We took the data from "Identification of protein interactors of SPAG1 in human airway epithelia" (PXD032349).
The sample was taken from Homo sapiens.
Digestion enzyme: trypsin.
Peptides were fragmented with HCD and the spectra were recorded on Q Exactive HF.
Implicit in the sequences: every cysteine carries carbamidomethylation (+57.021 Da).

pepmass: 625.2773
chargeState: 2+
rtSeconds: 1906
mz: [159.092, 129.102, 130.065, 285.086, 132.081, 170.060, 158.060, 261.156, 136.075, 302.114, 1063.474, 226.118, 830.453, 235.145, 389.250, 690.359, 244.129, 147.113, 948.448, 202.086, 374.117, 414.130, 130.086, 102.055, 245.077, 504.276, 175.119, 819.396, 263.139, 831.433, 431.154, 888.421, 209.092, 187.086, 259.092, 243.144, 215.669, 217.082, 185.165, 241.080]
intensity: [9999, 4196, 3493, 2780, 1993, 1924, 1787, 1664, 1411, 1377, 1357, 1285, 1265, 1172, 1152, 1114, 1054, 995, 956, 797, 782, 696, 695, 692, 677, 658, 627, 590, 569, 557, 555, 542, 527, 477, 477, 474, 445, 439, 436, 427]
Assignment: WDEEWDKNK (confident, 99%)
Molecular formula: C56H76N14O19
Calculated mass: 1248.5411 Da
Error: -0.9 ppm
Backbone bonds with an ion: 8 of 8
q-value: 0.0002
Protein match: Clathrin interactor 1 (CLINT1, Q14677)
Species: Homo sapiens
Observed mass: 1248.540 Da
Residues whose order the peaks leave open: none
Annotated peaks:
147.113	y1
261.156	y2
389.250	y3
504.276	y4
690.359	y5
819.396	y6
948.448	y7
1063.474	y8
302.114	b2
431.154	b3
129.102	y1-H2O
130.086	y1-NH3
243.144	y2-H2O
244.129	y2-NH3
217.082	int DE-CO
241.080	int EE-H2O
245.077	int DE
259.092	int EE
374.117	int DEE
102.055	immonium E
159.092	immonium W